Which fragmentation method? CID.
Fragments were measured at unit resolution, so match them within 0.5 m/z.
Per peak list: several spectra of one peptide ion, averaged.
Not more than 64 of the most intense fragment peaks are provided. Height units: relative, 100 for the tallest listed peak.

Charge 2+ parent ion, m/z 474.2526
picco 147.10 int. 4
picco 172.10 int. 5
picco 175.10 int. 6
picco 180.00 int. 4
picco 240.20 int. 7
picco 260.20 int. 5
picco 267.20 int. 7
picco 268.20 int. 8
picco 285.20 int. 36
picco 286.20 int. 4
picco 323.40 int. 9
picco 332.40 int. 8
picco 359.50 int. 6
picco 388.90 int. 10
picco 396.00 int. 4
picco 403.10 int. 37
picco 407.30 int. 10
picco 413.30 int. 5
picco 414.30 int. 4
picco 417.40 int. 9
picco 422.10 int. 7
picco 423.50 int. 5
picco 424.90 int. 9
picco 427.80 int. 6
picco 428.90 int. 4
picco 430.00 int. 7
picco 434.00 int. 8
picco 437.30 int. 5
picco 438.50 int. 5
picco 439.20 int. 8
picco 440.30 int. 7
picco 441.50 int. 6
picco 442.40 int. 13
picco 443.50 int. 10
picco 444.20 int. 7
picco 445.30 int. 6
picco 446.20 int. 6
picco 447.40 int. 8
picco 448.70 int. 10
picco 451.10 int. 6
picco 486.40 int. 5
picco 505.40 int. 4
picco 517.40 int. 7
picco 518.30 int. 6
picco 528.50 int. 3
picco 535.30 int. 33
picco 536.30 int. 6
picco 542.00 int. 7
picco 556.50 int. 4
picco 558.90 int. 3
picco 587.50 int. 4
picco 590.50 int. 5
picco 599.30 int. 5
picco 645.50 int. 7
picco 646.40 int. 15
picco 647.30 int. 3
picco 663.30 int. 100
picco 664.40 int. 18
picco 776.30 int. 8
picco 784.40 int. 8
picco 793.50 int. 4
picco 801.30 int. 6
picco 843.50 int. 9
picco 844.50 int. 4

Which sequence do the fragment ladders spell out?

The precursor is at m/z 474.2526, its charge is 2+, and its neutral mass is 946.491 Da.

Here is the y series, read from the C-terminus and starting from water plus a proton (19.018):
y1 147.10: +128.08 = K/Q
y2 260.20: +113.10 = L/I
y3 407.30: +147.10 = maybe F, or M(+15.99)
y4 535.30: +128.00 = K/Q
y5 663.30: +128.00 = K/Q
y6 776.30: +113.00 = L/I
From the final y ion to the full peptide (MH+): 171.20 = perhaps G + N (order unknown)

With a proton (1.007) as the starting point, the b ladder from the N-terminus reads:
b2 172.10: +171.09 = perhaps G + N (order unknown)
b3 285.20: +113.10 = L/I
b4 413.30: +128.10 = K/Q
b(n) 801.30: +388.00 = residues not identified by this step
MH+ less water exceeds the last b ion by 128.19, corresponding to K/Q

Reading, N- to C-terminus: [gap 171.09]L(K/Q)(K/Q)[gap 147.10]L(K/Q) (unresolved stretches are given as masses). Each L may be isoleucine.

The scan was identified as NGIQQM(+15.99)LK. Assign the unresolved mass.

171.09 = NG (calculated 171.064)
147.10 = M(+15.99) (calculated 147.035)
Calculated mass 946.491 Da; observed 946.491 Da.

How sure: confident, 99%
Annotated peaks: [(147.10, "y1+"), (260.20, "y2+"), (407.30, "y3+"), (535.30, "y4+"), (663.30, "y5+"), (776.30, "y6+"), (388.90, "y6++"), (417.40, "y7++"), (172.10, "b2+"), (285.20, "b3+"), (413.30, "b4+"), (801.30, "b7+"), (646.40, "y5-NH3+"), (267.20, "b3-H2O+"), (784.40, "b7-NH3+"), (536.30, "y4+ M+1"), (647.30, "y5-NH3+ M+1"), (664.40, "y5+ M+1")]